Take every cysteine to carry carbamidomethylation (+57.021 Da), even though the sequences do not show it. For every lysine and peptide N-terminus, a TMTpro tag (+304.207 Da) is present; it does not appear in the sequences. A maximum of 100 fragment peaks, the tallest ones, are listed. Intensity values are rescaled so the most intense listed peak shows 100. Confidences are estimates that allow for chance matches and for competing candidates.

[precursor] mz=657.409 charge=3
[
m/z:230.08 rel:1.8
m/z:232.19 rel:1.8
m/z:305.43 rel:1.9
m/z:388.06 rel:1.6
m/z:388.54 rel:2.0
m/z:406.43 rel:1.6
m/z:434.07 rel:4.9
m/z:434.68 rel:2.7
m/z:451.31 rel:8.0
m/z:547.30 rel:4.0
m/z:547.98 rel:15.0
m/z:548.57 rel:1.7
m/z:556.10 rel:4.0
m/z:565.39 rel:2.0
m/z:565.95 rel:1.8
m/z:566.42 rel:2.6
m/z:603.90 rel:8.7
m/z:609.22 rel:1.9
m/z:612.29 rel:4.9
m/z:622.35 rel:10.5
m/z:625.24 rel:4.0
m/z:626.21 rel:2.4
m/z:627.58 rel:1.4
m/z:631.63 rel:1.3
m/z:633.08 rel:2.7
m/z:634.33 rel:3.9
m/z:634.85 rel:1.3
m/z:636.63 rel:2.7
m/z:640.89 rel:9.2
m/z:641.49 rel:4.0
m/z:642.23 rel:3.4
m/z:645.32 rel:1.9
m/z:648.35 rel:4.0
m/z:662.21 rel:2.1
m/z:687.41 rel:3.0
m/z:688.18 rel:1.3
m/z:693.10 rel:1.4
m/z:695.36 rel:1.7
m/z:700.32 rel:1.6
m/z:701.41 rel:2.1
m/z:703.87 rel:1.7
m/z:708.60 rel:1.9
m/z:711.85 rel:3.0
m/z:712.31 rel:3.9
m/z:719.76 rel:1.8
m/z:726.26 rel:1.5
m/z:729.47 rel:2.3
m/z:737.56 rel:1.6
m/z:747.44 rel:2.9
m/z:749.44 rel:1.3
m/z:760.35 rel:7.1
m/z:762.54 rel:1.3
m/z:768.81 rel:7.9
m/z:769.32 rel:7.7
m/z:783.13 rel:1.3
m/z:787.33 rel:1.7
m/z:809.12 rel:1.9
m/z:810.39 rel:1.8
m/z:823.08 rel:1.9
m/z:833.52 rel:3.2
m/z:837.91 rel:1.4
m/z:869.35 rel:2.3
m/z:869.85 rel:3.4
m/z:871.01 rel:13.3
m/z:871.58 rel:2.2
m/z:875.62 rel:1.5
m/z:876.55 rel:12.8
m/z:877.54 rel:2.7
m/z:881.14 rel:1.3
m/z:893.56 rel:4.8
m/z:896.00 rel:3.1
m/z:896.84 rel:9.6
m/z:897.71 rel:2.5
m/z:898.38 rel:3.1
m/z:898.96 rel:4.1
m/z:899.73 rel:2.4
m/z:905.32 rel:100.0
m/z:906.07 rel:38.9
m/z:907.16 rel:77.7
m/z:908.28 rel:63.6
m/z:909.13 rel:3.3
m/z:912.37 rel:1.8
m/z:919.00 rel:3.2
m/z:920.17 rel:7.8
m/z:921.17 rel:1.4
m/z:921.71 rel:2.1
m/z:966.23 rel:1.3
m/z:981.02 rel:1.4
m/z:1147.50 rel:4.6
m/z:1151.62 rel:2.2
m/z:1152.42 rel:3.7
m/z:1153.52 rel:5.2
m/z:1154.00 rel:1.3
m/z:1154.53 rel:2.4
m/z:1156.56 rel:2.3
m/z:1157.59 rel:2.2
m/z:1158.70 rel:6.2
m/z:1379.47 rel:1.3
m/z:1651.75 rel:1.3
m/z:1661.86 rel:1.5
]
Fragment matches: y1+ +K (451.31), y2+ +N (565.39), y3+ +P (662.21), y4++ +K (547.98), y5++ +E (612.29), y8++ +LSI (769.32), b3+ +ELS (634.33), b4+ +I (747.44), b5+ +E (876.55), b4-H2O+ (729.47), b5+ isotope (877.54)
Putative peptide: ELSIEKPNK
Conf.: 0.90
Next best: none
Mods: only the fixed ones; Chemical formula: C70[13C]21H155N15[15N]6O25; Calculated monoisotopic mass: 1969.2030 Da; Bonds covered: 7 of 8; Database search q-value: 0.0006; Precursor neutral mass: 1969.205 Da; Order not fixed by the main ion series: L2-S3

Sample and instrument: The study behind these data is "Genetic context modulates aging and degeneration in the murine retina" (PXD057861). Sample: Mus musculus. The sample: material: retina; mixed conditions: nine mouse strains at 4, 12 and 18 months, both sexes, plus pooled carrier channel. Peptides were produced with trypsin as the protease. MS/MS on Orbitrap Eclipse, fragmentation by CID. Low-resolution MS/MS; allow 0.5 m/z on fragment masses.